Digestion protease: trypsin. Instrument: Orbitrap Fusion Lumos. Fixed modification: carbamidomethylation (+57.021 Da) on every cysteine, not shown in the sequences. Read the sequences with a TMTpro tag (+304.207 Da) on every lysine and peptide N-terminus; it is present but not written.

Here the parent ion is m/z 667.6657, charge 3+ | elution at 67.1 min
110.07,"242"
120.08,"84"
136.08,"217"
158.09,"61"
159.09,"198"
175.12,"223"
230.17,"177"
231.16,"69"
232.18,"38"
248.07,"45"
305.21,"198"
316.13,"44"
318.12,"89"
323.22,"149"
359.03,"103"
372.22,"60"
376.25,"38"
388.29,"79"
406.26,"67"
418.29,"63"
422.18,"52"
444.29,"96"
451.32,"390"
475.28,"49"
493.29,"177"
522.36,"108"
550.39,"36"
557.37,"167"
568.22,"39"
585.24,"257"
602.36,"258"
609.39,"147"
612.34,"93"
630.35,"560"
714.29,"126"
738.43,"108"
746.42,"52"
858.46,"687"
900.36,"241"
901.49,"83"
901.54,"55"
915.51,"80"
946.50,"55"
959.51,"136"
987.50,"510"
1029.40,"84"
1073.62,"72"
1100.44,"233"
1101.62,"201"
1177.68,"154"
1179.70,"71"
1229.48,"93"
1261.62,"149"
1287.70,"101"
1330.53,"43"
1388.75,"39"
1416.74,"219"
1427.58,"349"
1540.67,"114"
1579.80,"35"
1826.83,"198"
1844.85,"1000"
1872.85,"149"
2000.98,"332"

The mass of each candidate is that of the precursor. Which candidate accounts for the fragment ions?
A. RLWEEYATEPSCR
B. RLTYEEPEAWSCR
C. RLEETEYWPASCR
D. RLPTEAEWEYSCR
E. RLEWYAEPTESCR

Answer: D (RLPTEAEWEYSCR). A count of matched b and y ions gives 7 for A, 7 for B, 7 for C, 17 for D and 7 for E.

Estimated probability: 0.99
Peak identities: 1427.58 = y11, 2000.98 = prec, 585.24 = y4, 900.36 = y6, 1100.44 = y8, 175.12 = y1, 1416.74 = b9, 136.08 = imm. Y, 1101.62 = b7, 159.09 = imm. W, 305.21 = whole tag, 557.37 = b2-NH3, 714.29 = y5, 1540.67 = y12, 1287.70 = b8, 1229.48 = y9, 318.12 = y2-NH3, 1029.40 = y7, 1073.62 = a7, 231.16 = b1++, 158.09 = y1-NH3, 901.54 = b5, 422.18 = y3, 1330.53 = y10, 568.22 = y4-NH3, 1388.75 = a9, 1579.80 = b10